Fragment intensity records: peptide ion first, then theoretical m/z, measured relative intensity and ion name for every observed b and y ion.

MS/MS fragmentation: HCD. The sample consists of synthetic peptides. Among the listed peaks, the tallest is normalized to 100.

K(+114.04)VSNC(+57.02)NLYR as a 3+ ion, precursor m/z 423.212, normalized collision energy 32
175.119	71	y1
338.182	100	y2
342.214	22	b2
429.246	22	b3
451.266	62	y3
543.289	18	b4
565.309	51	y4
703.319	6	b5
725.340	11	y5
817.362	5	b6
839.383	4	y6

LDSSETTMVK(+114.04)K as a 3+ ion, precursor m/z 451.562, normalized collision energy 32
147.113	100	y1
229.118	41	b2
389.251	85	y2
488.319	82	y3
619.360	73	y4
720.407	38	y5
821.455	36	y6
950.498	14	y7

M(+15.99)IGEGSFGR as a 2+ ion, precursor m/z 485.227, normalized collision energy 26
232.140	3	y2
261.127	22	b2
262.135	2	y5 2+
318.148	7	b3
379.209	5	y3
447.191	5	b4
466.241	6	y4
523.262	24	y5
652.305	12	y6
709.326	100	y7
822.410	6	y8

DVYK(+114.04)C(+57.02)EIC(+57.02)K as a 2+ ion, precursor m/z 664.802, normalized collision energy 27
147.113	10	y1
215.103	16	b2
307.143	27	y2
378.166	4	b3
420.228	8	y3
476.223	10	y6 2+
549.270	8	y4
557.755	100	y7 2+
607.289	7	y8 2+
620.304	5	b4
709.301	40	y5
780.334	1	b5
909.377	2	b6
951.439	24	y6
1022.461	3	b7
1114.502	23	y7
1182.492	2	b8

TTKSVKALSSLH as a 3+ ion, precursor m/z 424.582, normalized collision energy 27
156.077	98	y1
203.103	36	b2
269.161	11	y2
278.658	7	y5 2+
314.177	5	y6 2+
323.200	9	b6 2+
331.198	5	b3
356.193	14	y3
358.719	26	b7 2+
378.224	14	y7 2+
415.261	12	b8 2+
418.230	7	b4
427.758	3	y8 2+
443.225	88	y4
458.777	3	b9 2+
471.274	39	y9 2+
502.293	4	b10 2+
517.298	19	b5
535.322	100	y10 2+
556.309	49	y5
558.835	5	b11 2+
585.846	28	y11 2+
627.346	42	y6
645.393	11	b6
716.430	6	b7
755.441	5	y7
854.509	2	y8
941.541	7	y9
1003.578	3	b10

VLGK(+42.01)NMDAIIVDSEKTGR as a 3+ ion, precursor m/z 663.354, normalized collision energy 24
213.160	15	b2
270.181	1	b3
440.287	2	b4
461.283	1	y4
502.772	2	y9 2+
652.346	7	y12 2+
677.358	1	y6
717.867	8	y13 2+
774.888	35	y14 2+
792.385	4	y7
859.941	9	y15 2+
888.451	100	y16 2+
891.453	5	y8
944.993	4	y17 2+
984.518	3	b9
1004.537	4	y9
1097.602	1	b10

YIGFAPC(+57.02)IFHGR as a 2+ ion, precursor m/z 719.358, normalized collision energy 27
175.119	1	y1
232.140	6	y2
277.155	17	b2
334.176	14	b3
369.199	5	y3
443.721	28	y7 2+
479.240	12	y8 2+
481.245	3	b4
516.268	6	y4
552.282	7	b5
552.774	4	y9 2+
581.285	31	y10 2+
629.352	3	y5
637.827	10	y11 2+
789.382	3	y6
886.435	100	y7
957.472	33	y8
1104.541	6	y9
1161.562	56	y10
1206.576	1	b10

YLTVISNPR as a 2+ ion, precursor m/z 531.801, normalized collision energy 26
272.172	5	y2
277.155	37	b2
293.669	2	y5 2+
343.203	1	y6 2+
378.202	14	b3
386.215	6	y3
393.727	4	y7 2+
450.269	2	y8 2+
473.247	31	y4
477.271	4	b4
586.331	62	y5
685.399	29	y6
786.447	100	y7
899.531	5	y8

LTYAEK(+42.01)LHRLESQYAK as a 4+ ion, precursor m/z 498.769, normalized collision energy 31
147.113	11	y1
215.139	16	b2
218.150	9	y2
381.213	6	y3
472.265	2	y11 3+
497.769	10	y8 2+
509.272	7	y4
515.279	5	y12 3+
538.958	22	y13 3+
566.299	23	y9 2+
592.309	2	b14 3+
593.313	41	y14 3+
596.304	5	y5
622.841	17	y10 2+
626.995	12	y15 3+
707.894	23	y11 2+
725.346	3	y6
772.415	53	y12 2+
807.934	100	y13 2+
838.430	3	y7
889.465	7	y14 2+
1131.591	1	y9

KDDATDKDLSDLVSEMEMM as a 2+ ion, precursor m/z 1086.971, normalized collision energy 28
150.058	7	y1
244.129	7	b2
281.099	14	y2
359.156	11	b3
410.141	5	y3
430.193	5	b4
531.241	5	b5
646.268	20	b6
659.312	5	b12 2+
708.846	12	b13 2+
757.257	12	y6
774.363	11	b7
816.884	24	b15 2+
882.404	30	b16 2+
889.390	7	b8
946.925	100	b17 2+
1002.474	13	b9
1012.445	57	b18 2+
1089.506	6	b10
1204.533	11	b11
1317.617	13	b12
1416.685	20	b13

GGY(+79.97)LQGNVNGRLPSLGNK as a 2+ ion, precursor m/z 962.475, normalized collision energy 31
147.113	17	y1
318.177	42	y3
358.080	100	b3
431.261	16	y4
471.164	35	b4
518.293	11	y5
599.223	15	b5
615.346	74	y6
727.397	36	y14 2+
728.430	10	y7
783.939	36	y15 2+
869.355	12	b8
884.531	12	y8
941.553	15	y9
1055.596	55	y10
1154.664	15	y11
1309.605	35	b12
1325.728	67	y13
1453.787	16	y14

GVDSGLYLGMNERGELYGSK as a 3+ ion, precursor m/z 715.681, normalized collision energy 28
147.113	11	y1
157.097	33	b2
234.145	6	y2
272.124	17	b3
291.166	12	y3
359.156	8	b4
454.230	11	y4
567.314	9	y5
576.786	8	y10 2+
642.306	6	y11 2+
670.817	58	y12 2+
727.359	49	y13 2+
805.409	15	b8
808.891	100	y14 2+
862.430	4	b9
865.433	22	y15 2+
893.943	46	y16 2+
937.459	51	y17 2+
994.973	94	y18 2+
1038.521	6	y9
1152.564	5	y10
1340.626	13	y12